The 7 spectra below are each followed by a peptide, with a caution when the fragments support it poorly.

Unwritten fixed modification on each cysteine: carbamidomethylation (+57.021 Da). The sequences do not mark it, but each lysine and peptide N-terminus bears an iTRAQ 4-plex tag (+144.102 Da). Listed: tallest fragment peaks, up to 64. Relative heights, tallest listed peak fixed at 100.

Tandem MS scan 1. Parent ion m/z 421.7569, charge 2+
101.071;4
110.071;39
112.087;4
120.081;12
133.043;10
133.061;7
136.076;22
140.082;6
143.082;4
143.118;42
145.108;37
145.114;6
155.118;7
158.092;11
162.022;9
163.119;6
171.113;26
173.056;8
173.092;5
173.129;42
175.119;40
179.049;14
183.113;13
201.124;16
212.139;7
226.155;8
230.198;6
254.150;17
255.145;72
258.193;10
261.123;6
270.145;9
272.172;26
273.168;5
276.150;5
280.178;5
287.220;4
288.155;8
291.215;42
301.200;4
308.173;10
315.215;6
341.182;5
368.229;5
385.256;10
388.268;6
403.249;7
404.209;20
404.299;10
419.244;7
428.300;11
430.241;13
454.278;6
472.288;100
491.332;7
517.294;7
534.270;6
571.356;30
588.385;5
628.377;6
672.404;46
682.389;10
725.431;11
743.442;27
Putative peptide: none found

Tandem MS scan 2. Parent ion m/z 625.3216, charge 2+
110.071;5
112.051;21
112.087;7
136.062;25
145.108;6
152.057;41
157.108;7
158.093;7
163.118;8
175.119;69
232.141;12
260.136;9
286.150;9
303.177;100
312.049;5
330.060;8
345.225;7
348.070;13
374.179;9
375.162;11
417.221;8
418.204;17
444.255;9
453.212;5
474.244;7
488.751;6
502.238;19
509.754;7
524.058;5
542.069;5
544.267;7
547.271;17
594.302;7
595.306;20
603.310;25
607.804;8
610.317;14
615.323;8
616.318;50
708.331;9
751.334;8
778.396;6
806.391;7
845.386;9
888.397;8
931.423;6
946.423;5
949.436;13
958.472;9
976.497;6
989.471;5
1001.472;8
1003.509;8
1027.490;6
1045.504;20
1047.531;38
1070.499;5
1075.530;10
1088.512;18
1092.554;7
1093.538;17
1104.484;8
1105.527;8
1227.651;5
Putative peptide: unknown

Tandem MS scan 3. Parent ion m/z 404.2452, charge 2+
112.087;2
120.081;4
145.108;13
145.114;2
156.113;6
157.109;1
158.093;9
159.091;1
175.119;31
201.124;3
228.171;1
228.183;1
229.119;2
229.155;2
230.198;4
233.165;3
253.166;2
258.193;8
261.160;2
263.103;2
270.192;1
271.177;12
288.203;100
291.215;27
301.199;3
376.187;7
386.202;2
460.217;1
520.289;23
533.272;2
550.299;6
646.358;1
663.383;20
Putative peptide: no reliable match

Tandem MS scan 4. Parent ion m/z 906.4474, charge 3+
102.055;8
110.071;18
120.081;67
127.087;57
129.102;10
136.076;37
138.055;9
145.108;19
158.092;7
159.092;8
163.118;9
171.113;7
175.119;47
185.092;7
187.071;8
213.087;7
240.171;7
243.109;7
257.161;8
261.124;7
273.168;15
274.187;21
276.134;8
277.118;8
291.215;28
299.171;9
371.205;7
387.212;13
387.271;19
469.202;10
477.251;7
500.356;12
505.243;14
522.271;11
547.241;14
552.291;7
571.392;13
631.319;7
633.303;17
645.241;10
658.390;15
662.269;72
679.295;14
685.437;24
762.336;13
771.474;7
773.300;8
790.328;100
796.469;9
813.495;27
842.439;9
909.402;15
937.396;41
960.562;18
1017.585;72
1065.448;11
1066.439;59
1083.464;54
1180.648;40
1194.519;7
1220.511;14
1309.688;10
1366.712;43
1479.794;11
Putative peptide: no reliable match

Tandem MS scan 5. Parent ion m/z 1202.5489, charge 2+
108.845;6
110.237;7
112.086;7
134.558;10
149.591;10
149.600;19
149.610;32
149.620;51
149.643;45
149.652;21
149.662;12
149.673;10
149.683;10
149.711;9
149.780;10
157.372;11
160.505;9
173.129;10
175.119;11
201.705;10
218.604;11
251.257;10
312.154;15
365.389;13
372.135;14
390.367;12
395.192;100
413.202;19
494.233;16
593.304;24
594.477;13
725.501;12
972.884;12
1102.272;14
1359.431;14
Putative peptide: not identified

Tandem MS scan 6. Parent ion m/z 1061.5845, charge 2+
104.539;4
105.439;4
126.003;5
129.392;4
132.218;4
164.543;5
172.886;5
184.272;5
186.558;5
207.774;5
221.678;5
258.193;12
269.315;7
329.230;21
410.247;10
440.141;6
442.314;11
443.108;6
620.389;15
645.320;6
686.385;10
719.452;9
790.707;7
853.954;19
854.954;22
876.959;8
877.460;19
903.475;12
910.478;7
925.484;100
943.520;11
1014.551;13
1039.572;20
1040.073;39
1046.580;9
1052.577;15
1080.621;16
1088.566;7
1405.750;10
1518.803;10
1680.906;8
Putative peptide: unassigned

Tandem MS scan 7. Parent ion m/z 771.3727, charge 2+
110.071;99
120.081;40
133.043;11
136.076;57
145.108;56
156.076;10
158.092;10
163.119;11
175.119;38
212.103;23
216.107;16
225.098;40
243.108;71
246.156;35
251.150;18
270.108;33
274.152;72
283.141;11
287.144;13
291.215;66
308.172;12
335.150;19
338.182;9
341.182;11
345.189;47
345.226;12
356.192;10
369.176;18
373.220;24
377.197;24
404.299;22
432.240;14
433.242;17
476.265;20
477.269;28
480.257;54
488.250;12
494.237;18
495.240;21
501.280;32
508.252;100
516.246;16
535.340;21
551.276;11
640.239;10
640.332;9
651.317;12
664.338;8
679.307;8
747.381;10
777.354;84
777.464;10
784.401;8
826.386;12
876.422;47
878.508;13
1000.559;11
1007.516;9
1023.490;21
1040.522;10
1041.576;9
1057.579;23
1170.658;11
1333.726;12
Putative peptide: no peptide assigned

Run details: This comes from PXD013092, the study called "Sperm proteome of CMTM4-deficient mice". Species sampled: Mus musculus. Sample details: material: sperm; itraq mix: Cmtm4 knockout and wild type. Digestion protease: trypsin. Note that the instrument was Q Exactive.